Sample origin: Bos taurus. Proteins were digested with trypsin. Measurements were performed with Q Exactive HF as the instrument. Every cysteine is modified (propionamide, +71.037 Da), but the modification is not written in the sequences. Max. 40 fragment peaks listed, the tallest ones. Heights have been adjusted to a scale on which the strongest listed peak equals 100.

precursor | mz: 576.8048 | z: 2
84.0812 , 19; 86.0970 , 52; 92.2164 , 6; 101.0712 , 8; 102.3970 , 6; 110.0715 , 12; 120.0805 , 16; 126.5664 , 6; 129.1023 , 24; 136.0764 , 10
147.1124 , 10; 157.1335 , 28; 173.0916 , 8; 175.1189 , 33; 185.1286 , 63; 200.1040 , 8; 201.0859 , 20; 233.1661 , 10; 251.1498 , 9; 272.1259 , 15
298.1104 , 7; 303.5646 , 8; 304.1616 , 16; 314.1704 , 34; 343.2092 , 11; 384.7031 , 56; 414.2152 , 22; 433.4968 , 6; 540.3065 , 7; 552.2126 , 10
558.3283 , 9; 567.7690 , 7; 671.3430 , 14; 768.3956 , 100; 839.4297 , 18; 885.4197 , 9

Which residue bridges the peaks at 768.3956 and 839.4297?
Spacing 71.0341 -> alanine (A), residue mass 71.0371.

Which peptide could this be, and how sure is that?
LAEAPGAAEAPR
Reliability: 99%

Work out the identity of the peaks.
175.12: y1 | 343.21: y3 | 671.34: y7 | 768.40: y8 | 384.70: y8²⁺ | 839.43: y9 | 185.13: b2 | 314.17: b3 | 157.13: a2 | 173.09: int(AE-CO) | 200.10: int(GAA) | 201.09: int(AE) | 272.13: int(AEA) | 86.10: imm(L/I)